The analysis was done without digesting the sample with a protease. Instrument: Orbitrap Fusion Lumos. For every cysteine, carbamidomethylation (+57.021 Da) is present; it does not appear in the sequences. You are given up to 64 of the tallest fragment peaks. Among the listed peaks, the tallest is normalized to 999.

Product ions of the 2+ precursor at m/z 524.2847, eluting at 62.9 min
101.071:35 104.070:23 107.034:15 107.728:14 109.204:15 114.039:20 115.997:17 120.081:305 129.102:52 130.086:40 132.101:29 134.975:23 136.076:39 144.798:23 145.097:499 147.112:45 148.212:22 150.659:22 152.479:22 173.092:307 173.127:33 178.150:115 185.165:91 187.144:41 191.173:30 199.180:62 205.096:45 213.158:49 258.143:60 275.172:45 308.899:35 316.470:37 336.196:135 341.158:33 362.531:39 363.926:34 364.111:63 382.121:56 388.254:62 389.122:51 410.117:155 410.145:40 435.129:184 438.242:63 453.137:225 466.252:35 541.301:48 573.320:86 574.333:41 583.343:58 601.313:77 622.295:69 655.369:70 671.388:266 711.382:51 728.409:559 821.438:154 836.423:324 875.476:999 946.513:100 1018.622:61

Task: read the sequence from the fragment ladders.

From precursor m/z 524.2847 and charge 2+, the neutral mass comes to 1046.555 Da.

y ladder as read from the C-terminus, with water plus a proton (19.018) as the base:
y1 147.112: +128.094 = K
y2 275.172: +128.060 = Q
y3 388.254: +113.082 = L/I
y4 574.333: +186.079 = W
y5 671.388: +97.055 = P
y6 728.409: +57.021 = G
y7 875.476: +147.067 = F
y8 946.513: +71.037 = A
Whole peptide (MH+) minus the last y ion: 101.05 = T

Calculated mass 1046.555 Da; matched peptide TAFGPWIQK. The ladders do not distinguish L from I.

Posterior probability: 99%
Fragment matches: y7 at 875.476, y6 at 728.409, a2 at 145.097, b2 at 173.092, imm(F) at 120.081, y5 at 671.388, y5++ at 336.196, y8 at 946.513, y7++ at 438.242, y3 at 388.254, y2-NH3 at 258.143, y1-H2O at 129.102, y6-NH3 at 711.382, y1 at 147.112, y2 at 275.172, FG internal at 205.096, y4 at 574.333, y1-NH3 at 130.086, imm(Q) at 101.071, GPW internal at 341.158